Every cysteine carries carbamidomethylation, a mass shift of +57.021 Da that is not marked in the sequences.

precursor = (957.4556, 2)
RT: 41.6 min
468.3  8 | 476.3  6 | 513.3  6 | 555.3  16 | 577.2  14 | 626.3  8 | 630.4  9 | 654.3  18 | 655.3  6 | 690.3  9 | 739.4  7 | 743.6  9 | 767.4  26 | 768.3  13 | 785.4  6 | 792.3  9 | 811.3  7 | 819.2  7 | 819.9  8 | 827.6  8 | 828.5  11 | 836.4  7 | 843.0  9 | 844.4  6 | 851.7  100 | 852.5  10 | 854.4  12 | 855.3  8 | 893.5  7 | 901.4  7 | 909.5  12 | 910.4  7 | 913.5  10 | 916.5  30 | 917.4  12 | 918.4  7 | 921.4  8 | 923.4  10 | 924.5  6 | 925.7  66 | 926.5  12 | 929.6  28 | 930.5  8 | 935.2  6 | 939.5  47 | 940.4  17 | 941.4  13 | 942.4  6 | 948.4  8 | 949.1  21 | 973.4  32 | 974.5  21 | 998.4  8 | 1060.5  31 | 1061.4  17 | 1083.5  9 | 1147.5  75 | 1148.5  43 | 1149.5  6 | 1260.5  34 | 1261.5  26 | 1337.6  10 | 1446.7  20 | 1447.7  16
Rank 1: PDPSAWLSSGPELTGM(ox)PR [99%]
Molecular formula: C83H128N22O28S | Precursor error: -1.2 ppm | Intensity explained: 61% | Backbone bonds with an ion: 11 of 17 | Precursor neutral mass: 1912.897 Da | Specificity: one end was not made by the enzyme
Peak assignments: y4 476.3 | y5 +T 577.2 | y6 +L 690.3 | y7 +E 819.2 | y8 +P 916.5 | y9 +G 973.4 | y10 +S 1060.5 | y11 +S 1147.5 | y12 +L 1260.5 | y13 +W 1446.7 | y16²⁺ +PSA 851.7 | b5 468.3 | b6 +W 654.3 | b7 +L 767.4 | b8 +S 854.4 | b10 +SG 998.4 | b13 +PEL 1337.6 | b8-H2O 836.4 | b9-H2O 923.4 | a6 626.3 | a7 739.4 | prec-H2O²⁺ 948.4 | b6 iso1 655.3 | b7 iso1 768.3 | b8 iso1 855.3 | y8 iso1 917.4 | b9-H2O iso1 924.5 | y9 iso1 974.5 | y10 iso1 1061.4 | y11 iso1 1148.5 | y12 iso1 1261.5 | y13 iso1 1447.7

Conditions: Sample conditions: run type: standard; material: synthetic tryptic peptide pool. MS2 spectra: CID, acquired on Orbitrap Fusion ETD. Low-resolution MS/MS; allow 0.5 m/z on fragment masses. These are synthetic peptides, not a digest.